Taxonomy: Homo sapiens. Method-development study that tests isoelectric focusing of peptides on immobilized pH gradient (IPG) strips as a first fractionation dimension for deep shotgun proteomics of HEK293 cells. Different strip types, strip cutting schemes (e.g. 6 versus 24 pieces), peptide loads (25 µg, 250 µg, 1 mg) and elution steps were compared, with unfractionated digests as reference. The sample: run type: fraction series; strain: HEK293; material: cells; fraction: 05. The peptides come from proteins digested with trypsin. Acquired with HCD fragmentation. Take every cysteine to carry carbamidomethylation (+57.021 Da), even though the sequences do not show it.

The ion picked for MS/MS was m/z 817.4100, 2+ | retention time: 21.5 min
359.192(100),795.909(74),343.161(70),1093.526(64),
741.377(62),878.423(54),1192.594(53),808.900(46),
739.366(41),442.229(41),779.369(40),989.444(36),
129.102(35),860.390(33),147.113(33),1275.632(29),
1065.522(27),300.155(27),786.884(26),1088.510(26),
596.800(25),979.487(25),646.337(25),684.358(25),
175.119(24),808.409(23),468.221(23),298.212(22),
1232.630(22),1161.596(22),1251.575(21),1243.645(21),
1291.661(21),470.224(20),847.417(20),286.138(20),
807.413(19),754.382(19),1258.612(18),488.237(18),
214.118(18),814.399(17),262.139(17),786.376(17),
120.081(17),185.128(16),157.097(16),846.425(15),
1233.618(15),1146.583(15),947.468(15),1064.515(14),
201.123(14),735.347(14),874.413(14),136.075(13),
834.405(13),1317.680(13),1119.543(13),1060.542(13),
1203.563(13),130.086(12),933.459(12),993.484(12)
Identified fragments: {"a1": 129.102, "y1-17": 130.086, "y1": 147.113, "b1": 157.097, "b2": 214.118, "y2": 262.139, "int(GEV)": 286.138, "b3": 343.161, "y3": 359.192, "b4": 442.229, "y4-18": 470.224, "y4": 488.237, "y11^2": 596.800, "y12^2": 646.337, "y6": 684.358, "b14-18^2": 735.347, "y14^2": 739.366, "y7": 741.377, "prec-18^2": 808.409, "prec-17^2": 808.900, "y9": 979.487, "y10": 1093.526, "b11": 1146.583, "y11": 1192.594, "b12-17": 1258.612, "b12": 1275.632, "y12": 1291.661}
Candidate: [+43.0058]-LGEVVNTHGPVEPDK - 99%
Chemical formula: C70H112N20O25 | Protein match: Glycylpeptide N-tetradecanoyltransferase 1 (NMT1, P30419) | Position in protein: 128-142 | Protein's organism: Homo sapiens